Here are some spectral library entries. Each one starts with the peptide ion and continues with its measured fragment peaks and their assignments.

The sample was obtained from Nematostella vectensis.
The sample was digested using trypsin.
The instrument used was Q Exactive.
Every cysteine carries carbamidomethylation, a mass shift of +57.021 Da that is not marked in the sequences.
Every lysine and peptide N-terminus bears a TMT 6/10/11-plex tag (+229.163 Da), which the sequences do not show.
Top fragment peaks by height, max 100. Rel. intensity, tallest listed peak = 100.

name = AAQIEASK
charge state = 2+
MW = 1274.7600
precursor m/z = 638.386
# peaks
100.1030 [2]
101.0708 [2] immonium Q
101.1001 [1]
110.0710 [2]
112.0866 [1]
116.0160 [1]
120.0805 [3]
138.0542 [1]
140.0464 [23]
144.0647 [1]
158.0915 [1]
158.1352 [5]
164.0462 [2]
168.0644 [2]
175.1181 [7]
176.0462 [1]
176.1587 [17]
188.1587 [11]
200.1019 [4] int. AQ
219.1461 [1]
229.1655 [2]
229.1848 [1]
230.1690 [88] intact tag
232.1405 [3]
244.1488 [2]
248.1797 [3]
266.0773 [8]
271.1390 [1]
273.2109 [19] a1
284.0875 [2]
301.2056 [36] b1
306.1774 [1]
313.2417 [2]
317.2003 [2]
330.2685 [1]
331.2163 [1]
343.2524 [3]
344.2478 [10] a2
349.2417 [3]
369.2090 [2]
372.2427 [28] b2
376.2739 [18] y1
377.2141 [1]
377.2370 [5]
389.2699 [2]
449.2365 [1]
463.3055 [20] y2
464.2693 [3]
472.3061 [9] a3
477.2309 [3]
494.2567 [2]
500.3005 [46] b3
507.3113 [2]
534.3424 [30] y3
554.2770 [1]
559.8203 [2]
561.2866 [1]
579.2943 [20]
585.3895 [7] a4
605.2896 [2]
613.3840 [21] b4
619.3405 [1]
645.3749 [4] y4-H2O
663.3842 [29] y4
673.3682 [1]
714.4310 [5] a5
719.3305 [1]
742.4258 [29] b5
747.3996 [1]
776.4675 [25] y5
784.7036 [1]
785.4675 [2] a6
813.4619 [14] b6
816.3616 [10]
818.4342 [2]
820.3792 [2]
872.4989 [2] a7
886.5175 [3] y6-H2O
887.4976 [5] y6-NH3
889.4731 [1]
900.4941 [8] b7
904.5253 [12] y6
918.5045 [6]
959.5109 [1]
961.5041 [3]
975.5621 [21] y7
1046.6001 [14]
1082.6028 [2]
1088.6069 [2]
1099.6249 [1]
1100.6168 [9]
1117.6367 [33]
1118.6332 [100]
1118.7297 [1]
1257.7526 [8]
Estimated probability: 99%

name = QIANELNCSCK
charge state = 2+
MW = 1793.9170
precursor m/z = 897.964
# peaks
100.1032 [4]
132.1438 [1]
133.0426 [2] immonium C(cam)
138.0544 [2]
140.0466 [10]
158.1353 [4]
164.7583 [1]
168.0648 [2]
175.1198 [4]
175.1558 [2]
176.1590 [23]
183.0760 [1]
188.1590 [12]
229.1662 [3]
230.1694 [100] intact tag
244.0921 [1]
247.1958 [4]
266.0780 [2]
284.0879 [2]
307.1038 [2]
313.2424 [2]
315.1276 [1] int. ANE
325.1143 [2]
330.2325 [22] a1
355.1932 [2]
358.2274 [64] b1
369.2097 [2]
376.2744 [18] y1
384.2438 [3]
428.2114 [3] int. IANE
443.3166 [10] a2
471.3112 [30] b2
514.3530 [2] a3
536.3043 [12] y2
540.2921 [3]
542.3479 [17] b3
546.3435 [4]
559.3747 [1]
605.3268 [1] y3-H2O
612.3063 [2]
613.3098 [5]
623.3357 [12] y3
628.3030 [6]
628.3942 [2] a4
653.3475 [1]
656.3904 [13] b4
697.3859 [2]
716.4479 [2]
724.3836 [2]
742.3940 [1]
757.4371 [6] a5
783.3654 [11] y4
784.4229 [2]
785.4332 [16] b5
813.4453 [2]
823.4313 [1]
838.4628 [2]
841.4413 [12]
844.4470 [2]
850.4390 [1]
858.2115 [3]
870.4664 [15]
875.9526 [2]
880.4537 [2]
881.4686 [6]
889.4548 [10] prec-NH3^2
984.5608 [1] a7
1010.4924 [9] y6
1012.5674 [4] b7
1058.0470 [2]
1091.2275 [2]
1091.5652 [2]
1096.4528 [1]
1121.5259 [2] y7-H2O
1139.5322 [4] y7
1144.5868 [2] a8
1144.6416 [1]
1172.5791 [2] b8
1232.6270 [2]
1236.5536 [2] y8-NH3
1253.5771 [6] y8
1260.6216 [3]
1314.7366 [5]
1324.6161 [10] y9
1325.6161 [20]
1336.5770 [2]
1420.6583 [2] y10-NH3
1437.6917 [7] y10
1438.6960 [18]
1481.6552 [2]
1529.7599 [1]
1548.7402 [2]
1566.7582 [7]
1603.7388 [2]
1619.7749 [1]
1620.7726 [11]
1636.7817 [3]
1637.7935 [25]
1703.9045 [1]
1778.8943 [32]
Estimated probability: 99%

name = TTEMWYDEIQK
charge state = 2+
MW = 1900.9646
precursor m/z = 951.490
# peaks
100.1032 [4]
101.0709 [3] immonium Q
102.0549 [2] immonium E
110.0711 [19]
115.0863 [2]
120.0804 [3]
133.0424 [9]
136.0751 [20] immonium Y
138.0544 [2]
140.0465 [16]
150.0543 [2]
158.1354 [5]
159.0909 [4] immonium W
164.0464 [2]
168.0650 [3]
175.1183 [4]
176.1589 [22]
188.1588 [11]
200.1385 [2]
202.0814 [4]
209.1387 [2]
226.1173 [4]
229.1659 [2]
230.1692 [100] intact tag
231.0968 [2]
233.0912 [2]
245.0758 [2]
248.1799 [4]
266.0775 [3]
287.1903 [7]
289.0934 [2]
298.0952 [2]
303.2214 [11] a1
307.1042 [6]
313.2422 [3]
316.1983 [2]
325.1145 [3]
330.1775 [2]
331.2163 [19] b1
355.1929 [3]
362.1357 [2] int. TEM
369.2081 [3]
376.2741 [40] y1
388.2384 [4]
404.2693 [5] a2
408.1387 [2] int. YDE
414.2531 [2] b2-H2O
432.2639 [9] b2
437.7083 [3]
472.3239 [2]
473.3264 [43]
486.3234 [3] y2-H2O
487.3039 [4] y2-NH3
504.3320 [24] y2
513.2836 [5]
517.2794 [4]
533.3110 [9] a3
543.2972 [4] b3-H2O
561.3059 [36] b3
572.3941 [4]
614.3309 [2]
617.4149 [14] y3
642.3260 [17]
664.3503 [7] a4
692.3452 [30] b4
728.4493 [3] y4-H2O
746.4573 [19] y4
777.3947 [2]
805.3881 [10]
850.4291 [6] a5
861.4843 [9] y5
874.4113 [7]
878.4243 [13] b5
937.4241 [4]
965.4194 [12]
1024.5485 [11] y6
1036.4902 [2]
1041.4843 [6] b6
1064.4840 [8]
1156.5125 [16] b7
1210.6217 [5] y7
1285.5551 [10] b8
1341.6609 [3] y8
1342.6686 [9]
1371.6425 [2]
1398.6444 [3] b9
1399.6398 [9]
1471.7072 [3]
1527.6965 [6]
1545.6986 [2]
1571.7515 [2] y10
1572.7560 [6]
1673.7920 [4]
1701.8022 [2]
1709.8011 [2]
1727.8145 [6]
1744.8389 [9]
1745.8374 [33]
1858.9434 [8]
1884.9548 [13]
Estimated probability: 99%

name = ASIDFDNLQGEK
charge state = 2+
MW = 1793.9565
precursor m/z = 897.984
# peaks
100.1032 [2]
101.0710 [3] immonium Q
102.0551 [2] immonium E
110.0711 [8]
120.0805 [7] immonium F
133.0427 [2]
136.0752 [3]
138.0544 [2]
140.0466 [15]
158.1353 [5]
164.0467 [3]
168.0649 [5]
173.1490 [5]
175.1179 [6]
175.1558 [3]
176.1590 [13]
182.0574 [3]
188.1589 [11]
199.1073 [3]
229.1664 [3]
230.1693 [100] intact tag
247.1959 [2]
248.1798 [7]
266.0776 [3]
273.2113 [16] a1
301.2059 [26] b1
307.1044 [4]
313.2435 [4]
325.1150 [3]
330.2689 [2]
331.2173 [2]
355.1937 [3]
359.2114 [2]
360.2427 [6] a2
369.2097 [2]
376.2746 [45] y1
388.2380 [26] b2
433.2953 [5]
473.2932 [2]
473.3277 [9] a3
477.3216 [2]
483.3118 [2] b3-H2O
489.3586 [3]
501.3211 [11] b3
505.3150 [9] y2
518.3489 [3]
544.3635 [5]
562.3375 [37] y3
586.4108 [11]
590.4080 [4]
602.3328 [2]
616.3480 [58] b4
616.4004 [2]
672.3839 [3] y4-H2O
690.3976 [14] y4
729.9017 [2]
735.4170 [3] a5
760.3947 [2]
763.4161 [7] b5
777.3842 [6]
780.4435 [3]
785.0855 [2]
785.4157 [2]
803.4797 [11] y5
840.4773 [4]
840.9782 [11]
845.4198 [3]
860.4357 [2] b6-H2O
878.4420 [41] b6
895.4689 [2]
917.5214 [29] y6
964.4906 [3] a7
992.4832 [22] b7
1022.4894 [3]
1032.5508 [8] y7
1077.5742 [7] a8
1091.5513 [2]
1105.5671 [15] b8
1122.5928 [2]
1179.6166 [23] y8
1205.6354 [2] a9
1233.6272 [10] b9
1290.6449 [4] b10
1294.6433 [10] y9
1345.7319 [9]
1391.6936 [3] a11
1407.7198 [3] y10
1419.6904 [8] b11
1437.7008 [3]
1494.7548 [11] y11
1524.8351 [2]
1565.7992 [7]
1619.8123 [7]
1622.8129 [2]
1636.8352 [9]
1637.8303 [39]
1663.9388 [3]
1681.9539 [68]
1730.9099 [3]
1776.9476 [13]
Estimated probability: 99%

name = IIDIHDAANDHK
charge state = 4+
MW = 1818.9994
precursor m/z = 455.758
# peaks
110.0712 [100] immonium H
138.0658 [1]
156.0764 [2]
159.0759 [3] int. DA-CO
166.0606 [7]
176.1591 [2]
178.1332 [1]
181.1079 [2]
186.0866 [1] int. AN
187.0708 [7] int. DA
188.1591 [1]
223.1546 [2] int. IH-CO
225.0975 [2] int. HD-CO
230.1694 [27] intact tag
234.1227 [3]
235.0818 [1]
248.1651 [1]
248.1799 [2]
251.1493 [5] int. IH
253.0922 [9] int. HD
258.1074 [2] int. DAA
301.1131 [1] int. AND
306.1187 [1]
313.2427 [1]
315.2581 [5] a1
319.6760 [1]
324.1288 [2] int. HDA
330.2692 [1]
343.2531 [13] b1
356.2042 [1]
366.1760 [2] int. DIH
372.1505 [1] int. DAAN
376.2746 [33] y1
386.2589 [2]
395.1661 [2] int. HDAA
428.3419 [1] a2
473.3631 [1]
491.2502 [2] y7-H2O^2
499.3786 [2]
509.2085 [2]
513.3331 [29] y2
571.3633 [65] b3
593.3226 [3]
596.2399 [1]
610.3486 [2] y3-H2O
624.2349 [4]
628.3595 [8] y3
656.4514 [2] a4
684.4468 [11] b4
690.3397 [1]
708.3483 [1]
724.3918 [2] y4-H2O
733.2994 [2]
742.4021 [7] y4
761.2935 [1]
779.3044 [2]
793.5120 [1] a5
795.4304 [1] y5-H2O
813.4390 [6] y5
821.5054 [4] b5
842.3774 [1]
864.5483 [1]
866.4651 [2] y6-H2O
884.4758 [8] y6
936.5324 [12] b6
964.4650 [1]
982.4766 [5] y7-NH3
999.5025 [13] y7
1007.5695 [5] b7
1078.6056 [2] b8
1118.5509 [4] y8-H2O
1136.5615 [21] y8
1192.6482 [1] b9
1249.6442 [2] y9
1307.6747 [2] b10
Estimated probability: 99%